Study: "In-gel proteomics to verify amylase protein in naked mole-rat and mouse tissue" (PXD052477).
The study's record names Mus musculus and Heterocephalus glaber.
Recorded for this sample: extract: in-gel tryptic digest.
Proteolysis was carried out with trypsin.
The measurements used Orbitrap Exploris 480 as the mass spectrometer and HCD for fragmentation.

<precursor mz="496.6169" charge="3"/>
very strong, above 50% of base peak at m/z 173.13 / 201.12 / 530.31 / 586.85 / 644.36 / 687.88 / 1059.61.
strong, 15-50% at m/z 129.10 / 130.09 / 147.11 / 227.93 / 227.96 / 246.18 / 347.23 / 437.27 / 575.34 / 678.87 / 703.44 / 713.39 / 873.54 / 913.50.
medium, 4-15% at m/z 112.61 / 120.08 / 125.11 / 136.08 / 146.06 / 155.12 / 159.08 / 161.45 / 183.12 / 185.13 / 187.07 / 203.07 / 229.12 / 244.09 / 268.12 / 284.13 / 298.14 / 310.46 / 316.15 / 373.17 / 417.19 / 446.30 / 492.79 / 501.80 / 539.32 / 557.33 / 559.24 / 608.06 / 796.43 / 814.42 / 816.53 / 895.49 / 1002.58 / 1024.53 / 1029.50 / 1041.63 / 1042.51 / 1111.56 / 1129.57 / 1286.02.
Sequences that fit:
1. LSDIGEGIKEVTVK (99%)
Modified residues: none; Formula: C65H114N16O23; Bonds covered: 13 of 13; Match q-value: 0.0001; Taxon: Heterocephalus glaber; Residues the ladder does not order: none
Identified fragments: 129.10 y(1)-H2O; 130.09 y(1)-NH3; 147.11 y(1); 159.08 int. GE-CO; 173.13 a(2); 183.12 b(2)-H2O; 187.07 int. GE; 201.12 b(2); 203.07 int. SD; 229.12 int. DI; 244.09 int. GEG; 246.18 y(2); 298.14 b(3)-H2O; 316.15 b(3); 347.23 y(3); 373.17 int. SDIG; 437.27 y(8)++; 446.30 y(4); 492.79 y(9)-H2O++; 501.80 y(9)++; 530.31 y(10)++; 557.33 y(5)-H2O; 575.34 y(5); 586.85 y(11)++; 644.36 y(12)++; 678.87 y(13)-H2O++; 687.88 y(13)++; 703.44 y(6); 816.53 y(7); 873.54 y(8); 895.49 b(9)-H2O; 913.50 b(9); 1002.58 y(9); 1024.53 b(10)-H2O; 1059.61 y(10)